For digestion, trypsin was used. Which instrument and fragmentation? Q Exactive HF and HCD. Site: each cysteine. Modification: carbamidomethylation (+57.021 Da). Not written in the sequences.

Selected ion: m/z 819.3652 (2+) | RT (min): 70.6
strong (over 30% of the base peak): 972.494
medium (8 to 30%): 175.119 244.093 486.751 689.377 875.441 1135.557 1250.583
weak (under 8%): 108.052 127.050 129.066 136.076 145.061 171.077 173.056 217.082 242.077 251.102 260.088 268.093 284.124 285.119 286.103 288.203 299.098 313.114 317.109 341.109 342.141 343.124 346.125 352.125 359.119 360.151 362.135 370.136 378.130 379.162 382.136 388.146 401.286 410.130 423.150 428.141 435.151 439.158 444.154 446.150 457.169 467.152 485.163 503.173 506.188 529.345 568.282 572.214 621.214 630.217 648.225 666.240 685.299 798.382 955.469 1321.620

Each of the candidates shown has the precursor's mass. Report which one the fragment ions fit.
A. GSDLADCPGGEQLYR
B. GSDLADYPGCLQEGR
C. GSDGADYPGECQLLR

The answer is C, GSDGADYPGECQLLR. Matching the b and y ions to the spectrum gives 3 for A, 3 for B and 18 for C.

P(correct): 99%
Assigned peaks: y8 = 972.49 | y9 = 1135.56 | y10 = 1250.58 | y8++ = 486.75 | y7 = 875.44 | y1 = 175.12 | y5 = 689.38 | DGA internal = 244.09 | imm Y = 136.08 | b6-H2O = 485.16 | DGAD internal = 359.12 | b3-H2O = 242.08 | b5-H2O = 370.14 | b3 = 260.09 | y8-NH3 = 955.47 | b7-H2O = 648.23 | y2 = 288.20 | b5 = 388.15 | DG internal = 173.06 | b6 = 503.17 | b2 = 145.06 | GA internal = 129.07 | b4 = 317.11 | b2-H2O = 127.05 | PGECQL internal = 685.30 | a5 = 360.15 | b4-H2O = 299.10 | y4 = 529.35 | y3 = 401.29 | b7 = 666.24 | y11 = 1321.62 | PGEC internal = 444.15 | PGECQ internal = 572.21 | PGE internal = 284.12 | y9++ = 568.28